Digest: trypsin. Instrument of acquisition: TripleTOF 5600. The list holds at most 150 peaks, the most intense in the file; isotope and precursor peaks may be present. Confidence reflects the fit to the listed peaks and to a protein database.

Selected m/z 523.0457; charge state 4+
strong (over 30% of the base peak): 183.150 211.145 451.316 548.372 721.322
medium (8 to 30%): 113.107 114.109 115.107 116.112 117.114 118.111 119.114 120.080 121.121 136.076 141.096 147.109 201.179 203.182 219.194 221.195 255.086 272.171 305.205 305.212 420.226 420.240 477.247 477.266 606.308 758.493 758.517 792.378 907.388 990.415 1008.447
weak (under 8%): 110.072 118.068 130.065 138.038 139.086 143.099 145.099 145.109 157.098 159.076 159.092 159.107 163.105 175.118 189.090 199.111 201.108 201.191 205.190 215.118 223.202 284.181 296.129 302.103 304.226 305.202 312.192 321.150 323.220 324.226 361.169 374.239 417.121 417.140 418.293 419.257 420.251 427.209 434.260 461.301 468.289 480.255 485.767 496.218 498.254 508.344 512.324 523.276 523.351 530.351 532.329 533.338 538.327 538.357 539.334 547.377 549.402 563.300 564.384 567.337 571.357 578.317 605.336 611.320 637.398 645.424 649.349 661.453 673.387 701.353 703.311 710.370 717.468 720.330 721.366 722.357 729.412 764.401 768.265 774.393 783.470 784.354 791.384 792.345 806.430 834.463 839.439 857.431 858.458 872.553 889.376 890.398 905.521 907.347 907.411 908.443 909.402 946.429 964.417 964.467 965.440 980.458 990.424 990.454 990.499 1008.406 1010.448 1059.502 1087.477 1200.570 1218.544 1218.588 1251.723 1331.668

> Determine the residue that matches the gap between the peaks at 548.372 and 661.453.
The gap is 113.081, which matches leucine or isoleucine (L/I), residue mass 113.084.

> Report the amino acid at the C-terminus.
K (lysine).

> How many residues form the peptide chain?
Residues: 14.

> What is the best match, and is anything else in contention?
#1 [iTRAQ8plex]-N[Deamidated]GEDADTPLLPLPK[iTRAQ8plex] 0.99

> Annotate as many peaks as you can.
mz,ion
548.372,y2
451.316,y1
721.322,b4
116.112,reporter
121.121,reporter
119.114,reporter
115.107,reporter
118.111,reporter
113.107,reporter
420.240,b1
758.517,y4
114.109,reporter
792.378,b5
117.114,reporter
606.308,b3
305.212,tag ion
1008.447,b7
907.388,b6
477.266,b2
312.192,int. TPL
990.424,b7-H2O
703.311,b4-H2O
578.317,a3
1200.570,b9-H2O
324.226,int. PLL
1087.477,b8-H2O
661.453,y3
889.376,b6-H2O
1218.588,b9
1331.668,b10